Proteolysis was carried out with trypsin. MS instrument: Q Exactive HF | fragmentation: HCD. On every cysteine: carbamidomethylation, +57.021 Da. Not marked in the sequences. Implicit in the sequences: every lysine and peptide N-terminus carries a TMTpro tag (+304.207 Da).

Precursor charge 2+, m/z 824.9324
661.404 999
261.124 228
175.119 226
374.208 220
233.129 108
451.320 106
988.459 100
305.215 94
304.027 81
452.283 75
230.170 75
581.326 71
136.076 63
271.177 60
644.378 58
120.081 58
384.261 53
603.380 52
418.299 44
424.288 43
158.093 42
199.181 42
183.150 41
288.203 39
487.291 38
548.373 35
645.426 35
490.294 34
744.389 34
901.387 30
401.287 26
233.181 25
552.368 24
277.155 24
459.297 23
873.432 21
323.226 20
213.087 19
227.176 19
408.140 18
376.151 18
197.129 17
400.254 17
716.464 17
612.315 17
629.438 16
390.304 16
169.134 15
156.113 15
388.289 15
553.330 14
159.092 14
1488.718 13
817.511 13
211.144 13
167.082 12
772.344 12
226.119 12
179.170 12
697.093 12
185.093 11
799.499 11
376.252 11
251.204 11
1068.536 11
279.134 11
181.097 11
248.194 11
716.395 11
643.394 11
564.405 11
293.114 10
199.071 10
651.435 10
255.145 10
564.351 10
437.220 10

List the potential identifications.
FEYEDPYLIR
How sure: 0.99
Next best: none in contention

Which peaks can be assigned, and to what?
120.081 (imm F), 136.076 (imm Y), 158.093 (y1-17), 175.119 (y1), 185.093 (internal DP-28), 199.181 (internal LI-28), 213.087 (internal DP), 227.176 (internal LI), 233.129 (internal PY-28), 261.124 (internal PY), 271.177 (y2-17), 277.155 (internal YL), 288.203 (y2), 293.114 (internal EY), 305.215 (tag ion), 374.208 (internal PYL), 376.151 (internal DPY), 384.261 (y3-17), 401.287 (y3), 408.140 (internal YED), 424.288 (a1), 452.283 (b1), 487.291 (internal PYLI), 553.330 (a2), 564.351 (y4), 581.326 (b2), 644.378 (y5-17), 661.404 (y5), 716.395 (a3), 744.389 (b3), 873.432 (b4), 988.459 (b5), 1068.536 (y8)

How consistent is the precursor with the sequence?
Referenced to the computed m/z of 824.9307, the error is +2.0 ppm.

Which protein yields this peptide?
Cytochrome P450 2D1 (Cyp2d1, P10633), residues 198 to 207; number of other genes with the same peptide: 2.

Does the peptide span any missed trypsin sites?
None were missed.